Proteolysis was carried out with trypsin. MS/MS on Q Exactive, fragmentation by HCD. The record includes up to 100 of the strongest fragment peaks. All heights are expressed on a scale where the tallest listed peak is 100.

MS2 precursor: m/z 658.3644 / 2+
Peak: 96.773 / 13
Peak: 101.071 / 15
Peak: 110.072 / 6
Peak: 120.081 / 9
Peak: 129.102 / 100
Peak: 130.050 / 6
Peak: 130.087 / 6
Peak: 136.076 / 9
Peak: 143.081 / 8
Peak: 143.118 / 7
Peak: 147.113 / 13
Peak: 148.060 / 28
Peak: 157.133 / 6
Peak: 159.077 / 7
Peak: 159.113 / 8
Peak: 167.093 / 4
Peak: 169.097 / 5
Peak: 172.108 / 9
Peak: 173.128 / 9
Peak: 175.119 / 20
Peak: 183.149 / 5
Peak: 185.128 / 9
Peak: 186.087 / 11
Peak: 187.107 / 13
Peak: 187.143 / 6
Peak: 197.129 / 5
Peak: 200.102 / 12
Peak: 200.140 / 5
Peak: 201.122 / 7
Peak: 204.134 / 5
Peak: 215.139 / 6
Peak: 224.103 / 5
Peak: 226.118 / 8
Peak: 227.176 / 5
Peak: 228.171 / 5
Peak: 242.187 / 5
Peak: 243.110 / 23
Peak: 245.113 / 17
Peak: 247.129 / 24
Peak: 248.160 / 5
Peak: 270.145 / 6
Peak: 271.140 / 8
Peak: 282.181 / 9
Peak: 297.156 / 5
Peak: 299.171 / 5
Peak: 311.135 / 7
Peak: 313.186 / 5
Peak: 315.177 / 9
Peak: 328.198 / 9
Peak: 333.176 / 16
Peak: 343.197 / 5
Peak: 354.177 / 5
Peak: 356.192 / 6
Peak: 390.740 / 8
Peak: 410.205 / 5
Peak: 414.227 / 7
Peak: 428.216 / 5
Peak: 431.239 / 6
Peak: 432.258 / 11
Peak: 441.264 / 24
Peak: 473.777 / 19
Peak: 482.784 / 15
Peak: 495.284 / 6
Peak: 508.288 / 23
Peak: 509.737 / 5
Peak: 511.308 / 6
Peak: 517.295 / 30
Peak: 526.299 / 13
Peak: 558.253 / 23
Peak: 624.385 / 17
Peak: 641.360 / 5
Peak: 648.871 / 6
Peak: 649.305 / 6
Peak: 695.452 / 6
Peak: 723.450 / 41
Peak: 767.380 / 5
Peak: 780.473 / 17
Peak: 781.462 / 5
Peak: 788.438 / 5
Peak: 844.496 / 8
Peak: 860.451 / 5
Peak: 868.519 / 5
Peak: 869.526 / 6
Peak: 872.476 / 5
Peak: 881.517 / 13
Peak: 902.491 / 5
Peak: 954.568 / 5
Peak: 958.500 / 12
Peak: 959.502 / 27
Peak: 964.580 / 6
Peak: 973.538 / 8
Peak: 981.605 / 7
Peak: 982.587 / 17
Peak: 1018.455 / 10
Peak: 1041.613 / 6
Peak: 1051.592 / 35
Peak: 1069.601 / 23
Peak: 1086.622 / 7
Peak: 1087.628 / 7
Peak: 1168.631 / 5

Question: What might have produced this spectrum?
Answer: TGRPVLVGTTSVE
Estimated confidence: confident, 99%
Runners-up: -

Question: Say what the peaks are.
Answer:
y1-H2O+	130.05
y1+	148.06
b2+	159.08
y2+	247.13
b3+	315.18
b8++	390.74
b9-H2O++	432.26
b9++	441.26
b10-H2O++	482.78
b11-H2O++	526.30
b6+	624.39
a7+	695.45
b7+	723.45
b8+	780.47
b9+	881.52
a11+	1041.61
b11-H2O+	1051.59
b11+	1069.60

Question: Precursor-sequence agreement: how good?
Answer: Compared with the calculated m/z (658.3644), the error amounts to -0.1 ppm.